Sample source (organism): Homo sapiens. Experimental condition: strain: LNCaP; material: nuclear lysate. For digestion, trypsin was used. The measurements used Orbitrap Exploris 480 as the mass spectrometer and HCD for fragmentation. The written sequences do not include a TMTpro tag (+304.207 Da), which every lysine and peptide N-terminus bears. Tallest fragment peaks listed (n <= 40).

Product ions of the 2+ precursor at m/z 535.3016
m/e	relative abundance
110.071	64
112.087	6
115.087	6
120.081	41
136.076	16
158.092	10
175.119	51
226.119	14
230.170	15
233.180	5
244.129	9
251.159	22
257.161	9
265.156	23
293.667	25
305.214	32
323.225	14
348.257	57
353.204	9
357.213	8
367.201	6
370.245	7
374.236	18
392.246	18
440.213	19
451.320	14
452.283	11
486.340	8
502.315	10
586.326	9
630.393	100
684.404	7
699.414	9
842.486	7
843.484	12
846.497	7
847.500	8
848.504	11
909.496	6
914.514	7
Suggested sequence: C[Dioxidation]GSVLVR
Match confidence: high
Next best: none in contention
Modifications: dioxidation on C1
Formula: C38[13C]7H81N11[15N]2O14S
Calculated mass: 1068.5922 Da
Precursor error: -3.3 ppm
Explained intensity: 37%
Backbone bonds with an ion: 3 of 6
Labelled peaks:
m/z 175.12: y1
m/z 486.34: y4
m/z 630.39: y6
m/z 440.21: b1
m/z 158.09: y1-NH3
m/z 257.16: y2-NH3
m/z 370.25: y3-NH3
m/z 226.12: int(GSV-H2O)
m/z 244.13: int(GSV)
m/z 357.21: int(GSVL)
m/z 112.09: imm R-NH3
m/z 305.21: tag ion